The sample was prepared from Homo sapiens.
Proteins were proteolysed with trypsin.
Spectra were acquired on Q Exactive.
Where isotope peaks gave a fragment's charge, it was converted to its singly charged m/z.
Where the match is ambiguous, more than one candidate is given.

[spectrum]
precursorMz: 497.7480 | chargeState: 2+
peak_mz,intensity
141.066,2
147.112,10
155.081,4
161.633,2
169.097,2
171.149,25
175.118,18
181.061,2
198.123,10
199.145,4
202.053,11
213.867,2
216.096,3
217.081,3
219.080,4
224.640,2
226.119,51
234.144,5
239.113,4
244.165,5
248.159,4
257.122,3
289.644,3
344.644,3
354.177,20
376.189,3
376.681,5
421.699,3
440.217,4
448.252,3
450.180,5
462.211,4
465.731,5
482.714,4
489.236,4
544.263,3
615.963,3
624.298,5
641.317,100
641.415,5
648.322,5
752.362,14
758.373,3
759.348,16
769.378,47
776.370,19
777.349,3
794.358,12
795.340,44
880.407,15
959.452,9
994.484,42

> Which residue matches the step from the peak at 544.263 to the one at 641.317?
The spacing comes out at 97.054. That corresponds to proline (P), residue mass 97.053.

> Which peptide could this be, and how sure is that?
PQQPMTHR (95%)

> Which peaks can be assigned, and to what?
y1: 175.12
y4: 544.26
y5: 641.32
y6: 769.38
b2: 226.12
b3: 354.18
y5-NH3: 624.30
y6-H2O 2+: 376.19
y6-NH3 2+: 376.68
y7-NH3: 880.41
y7-H2O 2+: 440.22
a2: 198.12
precursor-NH3 2+: 489.24
precursor: 994.48
int(TH): 239.11
int(QQ): 257.12

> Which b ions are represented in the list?
b2 and b3.

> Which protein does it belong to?
BAG family molecular chaperone regulator 3 (BAG3, O95817), residues 302 to 309.

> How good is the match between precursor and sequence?
From the calculated m/z, 497.7480, an error of 0.0 ppm follows.

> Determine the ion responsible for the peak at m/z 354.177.
m/z 354.177 is assigned as b3, that is, the first 3 residues (PQQ), charge 1+.